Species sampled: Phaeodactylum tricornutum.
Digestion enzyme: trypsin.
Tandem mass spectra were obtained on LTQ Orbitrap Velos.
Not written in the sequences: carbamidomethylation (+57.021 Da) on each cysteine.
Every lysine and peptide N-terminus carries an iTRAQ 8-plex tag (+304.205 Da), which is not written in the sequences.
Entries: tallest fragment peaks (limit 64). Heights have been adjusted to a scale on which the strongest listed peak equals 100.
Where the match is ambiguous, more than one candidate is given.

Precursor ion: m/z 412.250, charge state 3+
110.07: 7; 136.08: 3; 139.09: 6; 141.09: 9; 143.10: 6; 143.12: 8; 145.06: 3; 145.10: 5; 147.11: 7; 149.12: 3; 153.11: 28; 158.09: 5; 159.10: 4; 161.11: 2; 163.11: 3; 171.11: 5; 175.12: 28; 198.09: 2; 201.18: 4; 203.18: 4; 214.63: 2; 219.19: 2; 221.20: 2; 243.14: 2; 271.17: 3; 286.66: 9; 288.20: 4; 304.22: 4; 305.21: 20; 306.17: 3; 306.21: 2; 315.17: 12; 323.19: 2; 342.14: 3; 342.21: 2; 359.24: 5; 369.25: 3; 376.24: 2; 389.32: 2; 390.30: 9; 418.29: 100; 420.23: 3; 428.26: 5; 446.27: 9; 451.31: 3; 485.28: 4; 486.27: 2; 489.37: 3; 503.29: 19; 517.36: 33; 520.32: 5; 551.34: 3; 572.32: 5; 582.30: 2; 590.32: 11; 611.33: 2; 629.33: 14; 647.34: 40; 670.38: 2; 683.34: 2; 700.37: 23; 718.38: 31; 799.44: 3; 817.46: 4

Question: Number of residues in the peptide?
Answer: The peptide is 10 residues long.

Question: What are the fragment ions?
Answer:
- 175.12: y1
- 288.20: y2
- 359.24: y3
- 446.27: y4
- 503.29: y5
- 590.32: y6
- 647.34: y7
- 718.38: y8
- 418.29: b1
- 517.36: b2
- 158.09: y1-17
- 271.17: y2-17
- 342.21: y3-17
- 428.26: y4-18
- 214.63: y4-18^2
- 485.28: y5-18
- 486.27: y5-17
- 243.14: y5-18^2
- 572.32: y6-18
- 286.66: y6-18^2
- 629.33: y7-18
- 315.17: y7-18^2
- 700.37: y8-18
- 799.44: y9-18
- 390.30: a1
- 489.37: a2
- 143.12: VA-28 internal
- 145.06: GS internal
- 171.11: VA internal

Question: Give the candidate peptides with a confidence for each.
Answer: IVAGSGSALR
Probability correct: 0.99